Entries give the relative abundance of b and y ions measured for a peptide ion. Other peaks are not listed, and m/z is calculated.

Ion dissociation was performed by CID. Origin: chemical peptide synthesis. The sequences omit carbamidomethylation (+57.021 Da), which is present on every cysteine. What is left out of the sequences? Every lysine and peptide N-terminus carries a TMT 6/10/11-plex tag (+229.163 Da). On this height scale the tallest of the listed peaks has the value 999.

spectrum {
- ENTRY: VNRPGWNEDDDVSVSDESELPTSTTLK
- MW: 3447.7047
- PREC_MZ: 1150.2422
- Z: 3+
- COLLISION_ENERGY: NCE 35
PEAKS
376.276 (60) [y1]
377.232 (20) [b5 2+]
443.282 (10) [b2]
470.272 (10) [b6 2+]
488.797 (50) [y7 2+]
489.360 (50) [y2]
545.339 (10) [y8 2+]
590.407 (70) [y3]
591.815 (50) [b8 2+]
599.383 (20) [b3]
649.328 (190) [b9 2+]
691.455 (50) [y4]
706.841 (250) [b10 2+]
764.355 (460) [b11 2+]
778.487 (70) [y5]
813.889 (80) [b12 2+]
818.928 (10) [y13 2+]
857.405 (100) [b13 2+]
879.535 (70) [y6]
906.939 (60) [b14 2+]
911.978 (30) [y15 2+]
939.536 (20) [b6]
950.455 (30) [b15 2+]
976.588 (999) [y7]
1007.969 (450) [b16 2+]
1053.579 (10) [b7]
1072.490 (200) [b17 2+]
1089.672 (130) [y8]
1116.006 (50) [b18 2+]
1134.052 (20) [y19 2+]
1180.527 (589) [b19 2+]
1182.622 (40) [b8]
1218.714 (50) [y9]
1237.069 (799) [b20 2+]
1285.596 (20) [b21 2+]
1297.649 (50) [b9]
1305.746 (60) [y10]
1336.120 (40) [b22 2+]
1379.636 (20) [b23 2+]
1412.676 (80) [b10]
1425.672 (30) [y24 2+]
1430.160 (20) [b24 2+]
1434.789 (140) [y11]
1480.683 (20) [b25 2+]
1503.723 (20) [y25 2+]
1527.703 (70) [b11]
1537.225 (50) [b26 2+]
1549.816 (30) [y12]
1560.744 (30) [y26 2+]
1626.771 (40) [b12]
1636.848 (80) [y13]
1713.803 (20) [b13]
1822.948 (30) [y15]
1922.017 (30) [y16]
}

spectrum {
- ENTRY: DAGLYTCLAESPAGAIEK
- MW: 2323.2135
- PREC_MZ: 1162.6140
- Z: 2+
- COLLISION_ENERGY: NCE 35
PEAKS
345.197 (90) [b1]
376.276 (170) [y1]
416.234 (80) [b2]
473.256 (180) [b3]
505.318 (200) [y2]
586.340 (320) [b4]
618.402 (170) [y3]
689.440 (70) [y4]
746.461 (230) [y5]
749.403 (330) [b5]
817.498 (80) [y6]
850.451 (180) [b6]
914.551 (999) [y7]
1001.583 (869) [y8]
1010.481 (230) [b7]
1123.566 (400) [b8]
1130.625 (430) [y9]
1194.603 (400) [b9]
1201.663 (440) [y10]
1314.747 (190) [y11]
1323.645 (739) [b10]
1410.677 (559) [b11]
1474.777 (230) [y12]
1507.730 (10) [b12]
1575.825 (330) [y13]
1578.767 (100) [b13]
1635.789 (60) [b14]
1706.826 (120) [b15]
1738.888 (210) [y14]
1819.910 (120) [b16]
1851.972 (30) [y15]
1908.994 (70) [y16]
1948.952 (140) [b17]
1980.031 (120) [y17]
}

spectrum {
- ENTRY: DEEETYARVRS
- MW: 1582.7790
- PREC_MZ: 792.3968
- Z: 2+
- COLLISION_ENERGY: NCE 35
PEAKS
345.197 (123) [b1]
474.240 (67) [b2]
491.259 (22) [y8 2+]
555.781 (34) [y9 2+]
588.358 (11) [y5]
603.282 (101) [b3]
612.291 (79) [b8 2+]
620.302 (460) [y10 2+]
661.825 (34) [b9 2+]
732.325 (135) [b4]
739.875 (999) [b10 2+]
751.421 (56) [y6]
833.373 (22) [b5]
852.469 (45) [y7]
981.511 (45) [y8]
996.436 (22) [b6]
1067.473 (22) [b7]
1110.554 (34) [y9]
1223.574 (34) [b8]
1239.596 (56) [y10]
1322.643 (22) [b9]
}